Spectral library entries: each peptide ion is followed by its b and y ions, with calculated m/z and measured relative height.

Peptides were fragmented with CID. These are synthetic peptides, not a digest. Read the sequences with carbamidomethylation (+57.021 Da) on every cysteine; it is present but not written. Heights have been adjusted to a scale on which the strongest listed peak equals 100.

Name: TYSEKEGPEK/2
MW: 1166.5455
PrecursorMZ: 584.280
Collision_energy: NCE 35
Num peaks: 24
265.118 14 b2
276.155 3 y2
280.140 1 y5^2
305.148 4 b5^2
344.187 1 y6^2
352.150 5 b3
373.208 5 y3
398.180 1 b7^2
430.230 26 y4
446.706 1 b8^2
452.225 63 y8^2
481.193 7 b4
511.227 8 b9^2
533.756 19 y9^2
559.272 17 y5
609.288 3 b5
687.367 18 y6
738.330 14 b6
795.352 3 b7
816.410 13 y7
892.405 4 b8
903.442 100 y8
1021.447 15 b9
1066.505 2 y9

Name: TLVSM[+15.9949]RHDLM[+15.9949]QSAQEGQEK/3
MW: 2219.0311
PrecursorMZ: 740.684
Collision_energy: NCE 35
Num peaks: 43
215.139 5 b2
231.121 1 y4^2
276.155 4 y2
295.643 2 y5^2
314.207 3 b3
359.672 4 y6^2
395.190 3 y7^2
401.239 6 b4
404.214 3 y3
421.221 10 b7^2
461.235 19 y4
478.735 22 b8^2
502.736 5 y9^2
535.277 21 b9^2
548.275 7 b5
590.278 25 y5
608.794 28 b10^2
632.796 13 y11^2
672.824 41 b11^2
704.376 93 b6
716.340 48 b12^2
718.337 54 y6
751.858 3 b13^2
758.838 17 y13^2
789.374 29 y7
815.887 25 b14^2
836.889 14 y14^2
841.435 7 b7
876.406 27 y8
880.409 23 b15^2
953.923 86 y16^2
956.462 13 b8
972.949 23 b17^2
1003.457 100 y17^2
1004.464 34 y9
1037.470 26 b18^2
1069.546 5 b9
1151.500 14 y10
1216.581 7 b10
1264.584 10 y11
1344.640 2 b11
1379.611 4 y12
1502.709 1 b13

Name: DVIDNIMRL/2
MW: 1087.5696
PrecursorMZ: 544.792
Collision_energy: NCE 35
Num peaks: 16
215.103 9 b2
288.203 10 y2
328.187 4 b3
381.202 1 y6^2
419.243 14 y3
437.744 20 y7^2
443.214 3 b4
479.245 100 b8^2
532.328 4 y4
557.257 1 b5
646.370 5 y5
670.341 7 b6
761.397 17 y6
801.381 5 b7
874.482 19 y7
957.482 42 b8

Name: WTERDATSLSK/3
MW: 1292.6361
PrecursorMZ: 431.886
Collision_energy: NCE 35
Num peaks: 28
147.113 2 y1
174.118 1 y3^2
217.634 4 y4^2
234.145 7 y2
268.158 7 y5^2
287.143 3 b4^2
288.134 8 b2
303.676 1 y6^2
344.656 3 b5^2
347.229 8 y3
361.190 1 y7^2
380.175 3 b6^2
417.177 35 b3
430.698 1 b7^2
434.261 11 y4
439.241 5 y8^2
474.215 1 b8^2
503.762 43 y9^2
535.309 28 y5
554.286 100 y10^2
573.278 16 b4
574.273 27 b10^2
606.346 4 y6
688.305 1 b5
721.373 1 y7
759.342 1 b6
860.390 1 b7
947.422 1 b8

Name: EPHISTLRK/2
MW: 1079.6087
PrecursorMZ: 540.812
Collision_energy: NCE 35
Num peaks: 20
227.103 1 b2
239.126 1 b4^2
259.176 1 y4^2
303.214 1 y2
359.235 1 y6^2
364.162 6 b3
416.298 1 y3
427.764 100 y7^2
467.759 14 b8^2
476.290 25 y8^2
477.246 17 b4
517.346 2 y4
564.278 1 b5
604.378 11 y5
665.325 1 b6
717.462 3 y6
778.409 1 b7
854.521 1 y7
934.510 1 b8
951.573 1 y8

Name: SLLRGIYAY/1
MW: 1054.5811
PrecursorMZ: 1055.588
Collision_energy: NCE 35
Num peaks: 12
314.207 2 b3
416.182 1 y3
470.309 40 b4
527.330 8 b5
529.266 1 y4
586.287 3 y5
640.414 10 b6
742.388 14 y6
803.477 24 b7
855.472 11 y7
874.515 100 b8
968.556 2 y8

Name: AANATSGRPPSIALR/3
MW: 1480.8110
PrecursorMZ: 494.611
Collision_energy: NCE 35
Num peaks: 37
143.081 2 b2
144.605 1 y2^2
175.119 1 y1
180.124 1 y3^2
236.666 1 y4^2
257.124 11 b3
280.182 1 y5^2
288.203 1 y2
328.162 26 b4
359.240 1 y3
365.186 5 b8^2
377.235 8 y7^2
413.712 2 b9^2
429.209 16 b5
455.285 4 y8^2
462.238 1 b10^2
472.324 2 y4
483.796 93 y9^2
505.754 1 b11^2
516.241 9 b6
527.312 65 y10^2
559.356 1 y5
562.296 1 b12^2
573.263 1 b7
577.836 100 y11^2
597.815 1 b13^2
613.354 22 y12^2
654.357 1 b14^2
656.409 2 y6
670.376 48 y13^2
705.894 1 y14^2
729.364 2 b8
753.462 5 y7
826.417 1 b9
923.469 1 b10
966.584 1 y9
1053.616 1 y10